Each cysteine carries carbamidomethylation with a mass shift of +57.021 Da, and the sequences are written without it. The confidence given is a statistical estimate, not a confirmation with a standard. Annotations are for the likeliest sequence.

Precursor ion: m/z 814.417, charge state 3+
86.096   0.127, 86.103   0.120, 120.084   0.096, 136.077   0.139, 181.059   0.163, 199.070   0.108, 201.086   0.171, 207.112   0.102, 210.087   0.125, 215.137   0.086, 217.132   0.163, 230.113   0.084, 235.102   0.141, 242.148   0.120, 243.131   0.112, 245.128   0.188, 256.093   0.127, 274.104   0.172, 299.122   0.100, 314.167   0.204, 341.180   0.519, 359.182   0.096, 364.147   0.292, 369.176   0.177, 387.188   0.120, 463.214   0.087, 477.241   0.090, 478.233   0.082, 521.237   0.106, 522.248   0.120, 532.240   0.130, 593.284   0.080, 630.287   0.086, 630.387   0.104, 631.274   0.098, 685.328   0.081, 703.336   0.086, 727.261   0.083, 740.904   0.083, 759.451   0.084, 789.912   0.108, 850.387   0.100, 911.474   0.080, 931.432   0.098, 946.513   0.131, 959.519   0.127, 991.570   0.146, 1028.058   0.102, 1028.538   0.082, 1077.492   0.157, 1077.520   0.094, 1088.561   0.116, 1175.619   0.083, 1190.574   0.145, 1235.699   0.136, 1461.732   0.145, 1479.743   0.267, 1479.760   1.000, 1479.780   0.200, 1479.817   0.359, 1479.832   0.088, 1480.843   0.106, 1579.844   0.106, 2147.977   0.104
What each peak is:
* 630.387 = y5
* 759.451 = y6
* 1479.780 = y12
* 946.513 = y16²⁺
* 1028.058 = y17²⁺
* 274.104 = b3
* 387.188 = b4
* 199.070 = b2-H2O
* 256.093 = b3-H2O
* 369.176 = b4-H2O
* 532.240 = b5-H2O
* 86.096 = immonium L/I
* 120.084 = immonium F
* 136.077 = immonium Y
Proposed sequence: ESGIYAEIVPFFESIENIQKK (90%)
Modifications: none
Bond coverage: 6 of 20
Order not shown by the fragments: E1-G3, A6-V9, P10-I15, N17-K21

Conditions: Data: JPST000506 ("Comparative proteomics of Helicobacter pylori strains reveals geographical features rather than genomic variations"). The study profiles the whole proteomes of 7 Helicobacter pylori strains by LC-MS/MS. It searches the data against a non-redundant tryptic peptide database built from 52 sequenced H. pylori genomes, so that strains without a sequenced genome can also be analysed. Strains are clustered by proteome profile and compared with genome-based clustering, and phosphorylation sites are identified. Recorded for this sample: organism: Helicobacter pylori. Cleaved with trypsin.